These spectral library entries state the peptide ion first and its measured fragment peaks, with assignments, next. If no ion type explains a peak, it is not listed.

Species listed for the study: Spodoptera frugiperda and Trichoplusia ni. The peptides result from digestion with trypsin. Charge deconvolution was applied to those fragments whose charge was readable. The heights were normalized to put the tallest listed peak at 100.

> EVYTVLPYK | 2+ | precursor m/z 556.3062
129.102 [39] y1-H2O; 130.087 [14] y1-NH3; 136.076 [100] imm(Y);
147.113 [32] y1; 183.149 [6] internal LP-CO; 185.165 [7] internal VL-CO;
201.124 [77] a2; 211.108 [9] b2-H2O; 211.143 [5] internal LP;
213.160 [5] internal VL; 229.118 [13] b2; 233.129 [21] internal PY-CO;
237.123 [11] internal YT-CO; 247.108 [16] internal YT-H2O; 261.123 [21] internal PY;
265.119 [11] internal YT; 310.176 [18] y2; 364.185 [6] a3;
407.229 [88] y3; 475.218 [5] b4-H2O; 520.314 [22] y4;
602.352 [15] y5-NH3; 619.382 [8] y5; 720.431 [12] y6;
883.493 [8] y7
Assignment confidence: 0.99

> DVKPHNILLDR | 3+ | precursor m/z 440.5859
175.119 [52] y1; 187.108 [85] a2; 199.180 [17] internal IL-CO;
215.102 [6] b2; 227.176 [5] internal IL; 235.118 [19] internal PH;
273.120 [10] y2-NH3; 289.160 [10] b5 2+; 290.146 [7] y2;
341.219 [10] internal NIL; 349.164 [10] internal PHN; 386.203 [6] y3-NH3;
403.230 [53] y3; 516.316 [100] y4; 544.815 [8] y9-NH3 2+;
577.313 [20] b5; 629.398 [35] y5; 691.351 [61] b6;
743.446 [63] y6; 880.502 [52] y7; 977.553 [55] y8;
1105.649 [38] y9
Assignment confidence: 0.99

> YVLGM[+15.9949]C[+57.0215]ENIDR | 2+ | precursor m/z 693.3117
136.076 [64] imm(Y); 175.120 [9] y1; 235.145 [100] a2;
263.140 [49] b2; 517.278 [8] y4; 806.345 [46] y6;
889.388 [11] y7-CH4SO; 946.405 [90] y8-CH4SO; 1010.401 [79] y8;
1059.500 [63] y9-CH4SO; 1123.498 [52] y9
Assignment confidence: 0.99